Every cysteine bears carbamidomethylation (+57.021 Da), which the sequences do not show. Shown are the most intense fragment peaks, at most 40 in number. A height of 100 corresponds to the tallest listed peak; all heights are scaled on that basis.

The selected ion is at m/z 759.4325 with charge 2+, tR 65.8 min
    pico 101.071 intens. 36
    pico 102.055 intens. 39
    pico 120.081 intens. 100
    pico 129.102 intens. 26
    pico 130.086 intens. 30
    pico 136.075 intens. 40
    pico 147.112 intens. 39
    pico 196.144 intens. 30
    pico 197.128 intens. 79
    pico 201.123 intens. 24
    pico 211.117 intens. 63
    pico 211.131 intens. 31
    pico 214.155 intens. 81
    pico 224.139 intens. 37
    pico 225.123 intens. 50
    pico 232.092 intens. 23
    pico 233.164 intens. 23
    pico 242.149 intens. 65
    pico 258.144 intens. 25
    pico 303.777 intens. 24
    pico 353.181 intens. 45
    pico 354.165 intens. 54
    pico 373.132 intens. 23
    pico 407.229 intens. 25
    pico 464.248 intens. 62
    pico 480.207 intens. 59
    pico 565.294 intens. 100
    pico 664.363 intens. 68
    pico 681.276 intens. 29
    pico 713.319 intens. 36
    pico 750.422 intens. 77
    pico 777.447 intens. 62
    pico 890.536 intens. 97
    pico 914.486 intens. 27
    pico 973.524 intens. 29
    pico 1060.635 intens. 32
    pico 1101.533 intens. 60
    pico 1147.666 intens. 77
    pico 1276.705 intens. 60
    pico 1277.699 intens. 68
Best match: QLESGLLLVTGPYK
Assignment confidence: very high
Modifications: none
Calculated monoisotopic mass: 1516.8501 Da
Mass error: +0.2 ppm
Backbone bonds with an ion: 10 of 13
Protein match: Large ribosomal subunit protein eL6 (LOC116291922, A0A6P8HF32)
Fragment ions: 101.071 a1; 102.055 imm E; 129.102 y1-H2O; 130.086 y1-NH3; 136.075 imm Y; 147.112 y1; 201.123 int(VT); 214.155 a2; 224.139 b2-H2O; 225.123 b2-NH3; 242.149 b2; 258.144 int(SGL); 353.181 b3-H2O; 354.165 b3-NH3; 407.229 y3; 464.248 y4; 565.294 y5; 664.363 y6; 750.422 p-H2O^2; 777.447 y7; 890.536 y8; 1060.635 y10; 1147.666 y11; 1276.705 y12; 1277.699 y12 13C

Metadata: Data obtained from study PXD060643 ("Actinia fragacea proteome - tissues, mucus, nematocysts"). Taxonomy: Actinia fragacea. Recorded for this sample: material: nematocysts; extract: SDT buffer protein extract, trypsin digest. The proteins underwent trypsin digestion. Source instrument: Q Exactive HF.